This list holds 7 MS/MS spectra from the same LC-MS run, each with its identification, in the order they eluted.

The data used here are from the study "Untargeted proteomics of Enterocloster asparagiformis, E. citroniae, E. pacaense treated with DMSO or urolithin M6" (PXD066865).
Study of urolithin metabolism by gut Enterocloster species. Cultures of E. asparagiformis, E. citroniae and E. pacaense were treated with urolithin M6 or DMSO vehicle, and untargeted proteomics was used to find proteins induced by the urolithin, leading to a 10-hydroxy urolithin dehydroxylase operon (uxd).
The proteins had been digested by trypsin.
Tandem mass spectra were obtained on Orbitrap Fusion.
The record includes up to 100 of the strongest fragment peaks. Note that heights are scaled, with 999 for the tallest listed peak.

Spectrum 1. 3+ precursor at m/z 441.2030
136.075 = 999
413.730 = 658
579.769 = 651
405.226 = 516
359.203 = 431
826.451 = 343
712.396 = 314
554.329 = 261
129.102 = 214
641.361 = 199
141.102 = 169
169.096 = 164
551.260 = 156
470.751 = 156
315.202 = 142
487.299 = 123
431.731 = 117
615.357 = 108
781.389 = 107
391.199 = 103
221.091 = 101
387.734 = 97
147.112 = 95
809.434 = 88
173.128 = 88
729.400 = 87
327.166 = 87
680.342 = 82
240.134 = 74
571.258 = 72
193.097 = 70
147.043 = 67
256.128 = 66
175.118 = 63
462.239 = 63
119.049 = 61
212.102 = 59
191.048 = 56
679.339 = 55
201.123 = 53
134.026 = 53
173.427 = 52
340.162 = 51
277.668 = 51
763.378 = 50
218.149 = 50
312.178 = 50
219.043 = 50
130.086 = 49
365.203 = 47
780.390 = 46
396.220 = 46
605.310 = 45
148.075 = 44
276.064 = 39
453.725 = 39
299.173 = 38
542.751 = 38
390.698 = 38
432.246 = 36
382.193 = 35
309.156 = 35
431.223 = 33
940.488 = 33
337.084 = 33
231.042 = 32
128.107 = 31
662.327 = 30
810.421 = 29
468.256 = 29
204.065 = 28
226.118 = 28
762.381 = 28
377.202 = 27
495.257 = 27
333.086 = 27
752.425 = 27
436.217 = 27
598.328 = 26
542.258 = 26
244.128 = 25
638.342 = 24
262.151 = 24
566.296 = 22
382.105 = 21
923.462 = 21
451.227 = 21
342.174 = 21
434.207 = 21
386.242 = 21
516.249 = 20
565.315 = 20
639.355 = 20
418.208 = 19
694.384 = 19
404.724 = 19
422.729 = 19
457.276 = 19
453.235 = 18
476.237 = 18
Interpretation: YGC[+58.0055]NPNQKPSR
Assignment confidence: 90%
Close rivals: none
Neutral mass: 1320.587 Da
Marked peaks:
175.118,y1
262.151,y2
359.203,y3
487.299,y4
615.357,y5
729.400,y6
365.203,y6^2+
826.451,y7
413.730,y7^2+
940.488,y8
470.751,y8^2+
551.260,y9^2+
579.769,y10^2+
221.091,b2
382.105,b3
342.174,y3-NH3
598.328,y5-NH3
299.173,y5-H2O^2+
404.724,y7-H2O^2+
923.462,y8-NH3
462.239,y8-NH3^2+
542.258,y9-H2O^2+
571.258,y10-NH3^2+
193.097,a2
191.048,internal GC[+58.0055]-CO
212.102,internal NP
219.043,internal GC[+58.0055]
276.064,internal C[+58.0055]N
333.086,internal GC[+58.0055]N
340.162,internal PNQ
468.256,internal PNQK
136.075,imm. Y

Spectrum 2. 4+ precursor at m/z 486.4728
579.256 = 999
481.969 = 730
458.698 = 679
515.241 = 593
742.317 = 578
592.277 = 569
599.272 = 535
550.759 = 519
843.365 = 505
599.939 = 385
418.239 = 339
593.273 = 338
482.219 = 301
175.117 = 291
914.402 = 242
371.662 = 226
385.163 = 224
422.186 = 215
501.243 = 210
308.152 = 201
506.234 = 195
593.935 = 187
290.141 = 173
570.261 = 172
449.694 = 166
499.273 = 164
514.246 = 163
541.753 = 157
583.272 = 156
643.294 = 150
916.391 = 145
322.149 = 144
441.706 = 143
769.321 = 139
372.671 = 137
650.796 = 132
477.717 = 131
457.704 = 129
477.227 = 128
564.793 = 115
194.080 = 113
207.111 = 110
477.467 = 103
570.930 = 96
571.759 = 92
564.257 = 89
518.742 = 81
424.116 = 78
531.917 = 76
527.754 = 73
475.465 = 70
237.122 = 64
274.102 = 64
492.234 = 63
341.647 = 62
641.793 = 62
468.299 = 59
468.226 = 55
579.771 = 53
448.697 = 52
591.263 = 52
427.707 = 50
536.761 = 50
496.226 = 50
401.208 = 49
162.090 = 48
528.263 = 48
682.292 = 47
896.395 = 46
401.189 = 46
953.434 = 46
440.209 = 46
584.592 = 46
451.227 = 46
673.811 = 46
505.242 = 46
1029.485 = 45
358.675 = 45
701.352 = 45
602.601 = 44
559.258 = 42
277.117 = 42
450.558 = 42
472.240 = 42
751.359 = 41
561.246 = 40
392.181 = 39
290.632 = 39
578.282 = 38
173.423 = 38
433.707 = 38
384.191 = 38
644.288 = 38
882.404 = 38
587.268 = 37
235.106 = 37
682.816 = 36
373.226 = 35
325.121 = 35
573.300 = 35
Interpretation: FSDRHTGDLATYC[+58.0055]KDR
Assignment confidence: 90%
Close rivals: none
Neutral mass: 1941.862 Da
Marked peaks:
175.117,y1
290.141,y2
418.239,y3
579.256,y4
742.317,y5
371.662,y5^2+
843.365,y6
422.186,y6^2+
914.402,y7
457.704,y7^2+
514.246,y8^2+
571.759,y9^2+
650.796,y11^2+
531.917,y13^3+
570.261,y14^3+
599.272,y15^3+
235.106,b2
506.234,b4
643.294,b5
322.149,b5^2+
372.671,b6^2+
401.189,b7^2+
916.391,b8
458.698,b8^2+
1029.485,b9
515.241,b9^2+
550.759,b10^2+
682.816,b12^2+
401.208,y3-NH3
561.246,y4-H2O
896.395,y7-H2O
448.697,y7-H2O^2+
505.242,y8-H2O^2+
591.263,y10-H2O^2+
641.793,y11-H2O^2+
392.181,b7-H2O^2+
449.694,b8-H2O^2+
541.753,b10-H2O^2+
592.277,b11-H2O^2+
673.811,b12-H2O^2+
207.111,a2
481.969,prec-H2O^4+
482.219,prec-NH3^4+
274.102,internal TGD
496.226,internal SDRH

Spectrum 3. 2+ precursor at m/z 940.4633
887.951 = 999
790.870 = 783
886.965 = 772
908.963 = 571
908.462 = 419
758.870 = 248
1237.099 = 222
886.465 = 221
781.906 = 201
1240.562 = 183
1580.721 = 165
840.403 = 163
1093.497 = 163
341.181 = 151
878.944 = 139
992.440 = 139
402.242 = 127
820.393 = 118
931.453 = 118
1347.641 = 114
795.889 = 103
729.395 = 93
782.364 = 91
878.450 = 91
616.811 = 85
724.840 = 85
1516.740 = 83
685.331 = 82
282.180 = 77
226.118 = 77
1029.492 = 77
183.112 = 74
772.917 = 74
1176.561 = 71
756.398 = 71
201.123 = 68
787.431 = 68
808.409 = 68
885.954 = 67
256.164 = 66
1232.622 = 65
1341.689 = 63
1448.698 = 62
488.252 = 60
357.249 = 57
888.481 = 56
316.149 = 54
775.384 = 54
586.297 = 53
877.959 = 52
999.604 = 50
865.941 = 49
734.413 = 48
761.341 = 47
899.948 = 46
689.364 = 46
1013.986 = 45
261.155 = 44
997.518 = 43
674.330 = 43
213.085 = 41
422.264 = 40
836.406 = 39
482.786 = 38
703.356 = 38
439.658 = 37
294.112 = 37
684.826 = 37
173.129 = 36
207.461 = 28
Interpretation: VTVPDKFTGDVM[+15.9949]GDLNR
Assignment confidence: 99%
Close rivals: none
Elemental formula: C80H130N22O28S; Neutral mass: 1878.912 Da
Marked peaks:
402.242,y3
820.393,y7
992.440,y9
1093.497,y10
1240.562,y11
684.826,y12^2+
1580.721,y14
790.870,y14^2+
840.403,y15^2+
201.123,b2
787.431,b7
888.481,b8
756.398,y7-CH4SO
1029.492,y10-CH4SO
1176.561,y11-CH4SO
1516.740,y14-CH4SO
758.870,y14-CH4SO^2+
782.364,y14-NH3^2+
808.409,y15-CH4SO^2+
183.112,b2-H2O
282.180,b3-H2O
173.129,a2
908.462,prec-CH4SO^2+
931.453,prec-H2O^2+
341.181,internal PDK
488.252,internal PDKF
908.963,prec-CH4SO^2+ 13C

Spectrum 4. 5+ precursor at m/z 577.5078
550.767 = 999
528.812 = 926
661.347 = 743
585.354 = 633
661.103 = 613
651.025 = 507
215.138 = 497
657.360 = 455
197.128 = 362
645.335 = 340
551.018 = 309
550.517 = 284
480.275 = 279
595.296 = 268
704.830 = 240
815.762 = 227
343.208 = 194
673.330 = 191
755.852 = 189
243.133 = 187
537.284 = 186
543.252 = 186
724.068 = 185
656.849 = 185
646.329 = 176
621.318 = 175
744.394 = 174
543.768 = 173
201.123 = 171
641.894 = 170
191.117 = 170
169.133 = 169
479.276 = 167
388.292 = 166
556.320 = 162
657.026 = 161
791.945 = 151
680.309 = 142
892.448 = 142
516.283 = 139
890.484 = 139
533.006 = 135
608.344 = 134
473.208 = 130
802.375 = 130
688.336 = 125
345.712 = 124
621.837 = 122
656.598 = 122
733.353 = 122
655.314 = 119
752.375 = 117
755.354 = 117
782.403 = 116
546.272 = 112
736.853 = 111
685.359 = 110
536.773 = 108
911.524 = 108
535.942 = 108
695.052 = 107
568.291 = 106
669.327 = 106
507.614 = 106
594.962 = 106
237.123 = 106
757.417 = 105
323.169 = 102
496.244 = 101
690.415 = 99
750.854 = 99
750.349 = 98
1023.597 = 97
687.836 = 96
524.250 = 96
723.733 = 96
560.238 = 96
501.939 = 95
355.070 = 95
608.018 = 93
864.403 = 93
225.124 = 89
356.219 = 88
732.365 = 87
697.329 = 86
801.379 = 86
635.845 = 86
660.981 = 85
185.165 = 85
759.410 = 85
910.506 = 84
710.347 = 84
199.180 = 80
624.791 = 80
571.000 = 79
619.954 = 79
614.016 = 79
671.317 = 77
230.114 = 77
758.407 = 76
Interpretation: ELPVEM[+15.9949]SIEEKDGQIIVSRPNDLKK
Assignment confidence: 99%
Close rivals: none
Elemental formula: C124H211N33O43S; Neutral mass: 2882.503 Da
Marked peaks:
388.292,y3
479.276,y8^2+
528.812,y9^2+
585.354,y10^2+
641.894,y11^2+
791.945,y14^2+
571.000,y15^3+
614.016,y16^3+
657.026,y17^3+
723.733,y19^3+
815.762,y21^3+
243.133,b2
568.291,b5
802.375,b7
801.379,b14^2+
911.524,y16-H2O^2+
225.124,b2-H2O
697.329,b6-H2O
215.138,a2
343.208,internal VSR
473.208,internal PVEM[+15.9949]
560.238,internal PVEM[+15.9949]S
724.068,y19^3+ 13C

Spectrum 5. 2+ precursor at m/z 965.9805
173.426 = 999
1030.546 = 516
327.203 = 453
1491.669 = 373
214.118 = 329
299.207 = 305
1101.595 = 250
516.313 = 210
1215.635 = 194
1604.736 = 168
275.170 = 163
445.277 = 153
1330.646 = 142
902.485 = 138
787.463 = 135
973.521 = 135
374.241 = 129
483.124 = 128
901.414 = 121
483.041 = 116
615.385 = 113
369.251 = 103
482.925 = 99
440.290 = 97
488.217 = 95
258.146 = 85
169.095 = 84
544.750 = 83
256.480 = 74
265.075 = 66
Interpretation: AAAIIC[+58.0055]DNAGADATVAAVQK
Assignment confidence: 90%
Close rivals: none
Neutral mass: 1929.946 Da
Marked peaks:
275.170,y2
374.241,y3
445.277,y4
516.313,y5
615.385,y6
787.463,y8
902.485,y9
973.521,y10
1030.546,y11
1101.595,y12
1215.635,y13
1330.646,y14
1491.669,y15
1604.736,y16
214.118,b3
327.203,b4
440.290,b5
901.414,b9
258.146,y2-NH3
299.207,a4
369.251,internal AAII

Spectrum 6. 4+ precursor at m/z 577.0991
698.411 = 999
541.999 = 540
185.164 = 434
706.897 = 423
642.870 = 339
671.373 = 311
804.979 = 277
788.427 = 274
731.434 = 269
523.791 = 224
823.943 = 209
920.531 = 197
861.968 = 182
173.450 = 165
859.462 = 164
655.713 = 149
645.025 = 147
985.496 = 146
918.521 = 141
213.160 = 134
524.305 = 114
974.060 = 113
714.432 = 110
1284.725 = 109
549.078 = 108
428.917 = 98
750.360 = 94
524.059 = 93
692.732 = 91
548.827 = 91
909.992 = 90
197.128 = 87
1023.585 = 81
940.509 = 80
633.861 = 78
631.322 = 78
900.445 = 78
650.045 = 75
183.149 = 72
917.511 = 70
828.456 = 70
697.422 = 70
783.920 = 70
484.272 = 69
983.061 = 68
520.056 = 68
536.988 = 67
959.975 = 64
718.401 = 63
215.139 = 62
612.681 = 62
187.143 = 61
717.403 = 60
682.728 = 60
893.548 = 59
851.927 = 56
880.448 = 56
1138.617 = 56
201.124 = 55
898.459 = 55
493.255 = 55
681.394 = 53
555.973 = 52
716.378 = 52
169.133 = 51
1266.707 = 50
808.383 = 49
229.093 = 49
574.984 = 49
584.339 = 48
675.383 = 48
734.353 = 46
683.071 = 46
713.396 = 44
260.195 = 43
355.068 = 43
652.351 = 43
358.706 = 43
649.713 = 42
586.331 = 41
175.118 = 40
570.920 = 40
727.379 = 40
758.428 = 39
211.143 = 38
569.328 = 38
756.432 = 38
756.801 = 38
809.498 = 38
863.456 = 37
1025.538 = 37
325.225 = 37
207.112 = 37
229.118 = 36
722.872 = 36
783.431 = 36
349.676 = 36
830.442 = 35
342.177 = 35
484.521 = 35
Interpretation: IVKENLPVKPFVLPRDEAIK
Assignment confidence: 90%
Close rivals: none
Elemental formula: C108H181N27O28; Neutral mass: 2304.367 Da
Marked peaks:
260.195,y2
828.456,y7
1284.725,y11
642.870,y11^2+
428.917,y11^3+
804.979,y14^2+
536.988,y14^3+
983.061,y17^2+
655.713,y17^3+
698.411,y18^3+
524.059,y18^4+
731.434,y19^3+
548.827,y19^4+
213.160,b2
584.339,b5
697.422,b6
893.548,b8
1023.585,b18^2+
682.728,b18^3+
713.396,y6-H2O
1266.707,y11-H2O
633.861,y11-H2O^2+
974.060,y17-H2O^2+
185.164,a2
325.225,internal PVK
524.305,y18^4+ 13C
549.078,y19^4+ 13C

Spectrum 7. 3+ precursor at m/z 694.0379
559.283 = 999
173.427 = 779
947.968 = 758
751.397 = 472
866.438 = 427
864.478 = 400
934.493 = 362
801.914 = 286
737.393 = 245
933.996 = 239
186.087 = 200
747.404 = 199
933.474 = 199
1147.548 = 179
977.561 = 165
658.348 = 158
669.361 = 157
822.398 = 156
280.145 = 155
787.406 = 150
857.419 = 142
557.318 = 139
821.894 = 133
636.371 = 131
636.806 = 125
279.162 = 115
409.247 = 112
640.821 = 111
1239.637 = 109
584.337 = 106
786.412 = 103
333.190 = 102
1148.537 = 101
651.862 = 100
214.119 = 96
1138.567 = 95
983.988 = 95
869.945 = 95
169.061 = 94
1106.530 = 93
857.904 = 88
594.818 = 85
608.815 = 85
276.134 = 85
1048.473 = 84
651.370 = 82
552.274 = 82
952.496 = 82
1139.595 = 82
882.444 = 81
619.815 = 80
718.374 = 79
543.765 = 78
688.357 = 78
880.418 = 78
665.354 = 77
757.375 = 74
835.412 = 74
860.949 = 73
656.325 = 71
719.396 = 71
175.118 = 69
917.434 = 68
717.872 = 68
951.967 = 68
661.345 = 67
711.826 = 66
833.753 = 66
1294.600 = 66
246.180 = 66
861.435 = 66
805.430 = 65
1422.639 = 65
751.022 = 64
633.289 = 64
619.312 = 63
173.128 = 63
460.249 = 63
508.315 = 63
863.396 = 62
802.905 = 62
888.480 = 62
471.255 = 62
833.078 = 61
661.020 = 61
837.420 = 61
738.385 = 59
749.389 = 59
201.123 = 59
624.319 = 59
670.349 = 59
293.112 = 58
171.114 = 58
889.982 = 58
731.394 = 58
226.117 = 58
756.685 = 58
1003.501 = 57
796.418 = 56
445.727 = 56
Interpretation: VNKELKETC[+58.0055]LLDQVYVK
Assignment confidence: 90%
Close rivals: none
Neutral mass: 2079.092 Da
Marked peaks:
246.180,y2
409.247,y3
508.315,y4
636.371,y5
751.397,y6
864.478,y7
977.561,y8
1138.567,y9
1239.637,y10
805.430,y13^2+
869.945,y14^2+
933.996,y15^2+
214.119,b2
471.255,b4
584.337,b5
552.274,b9^2+
608.815,b10^2+
665.354,b11^2+
796.418,y13-H2O^2+
860.949,y14-H2O^2+
861.435,y14-NH3^2+
543.765,b9-NH3^2+
688.357,prec-NH3^3+
934.493,y15^2+ 13C
Likely co-fragmented peptide: GQYEEGDRIVFQVPETGR (3+), giving y1 175.118, b2 186.087, y3 333.190, y5 559.283, y6 658.348, y7 786.412, y8 933.474, b9 1048.473, b11 1294.600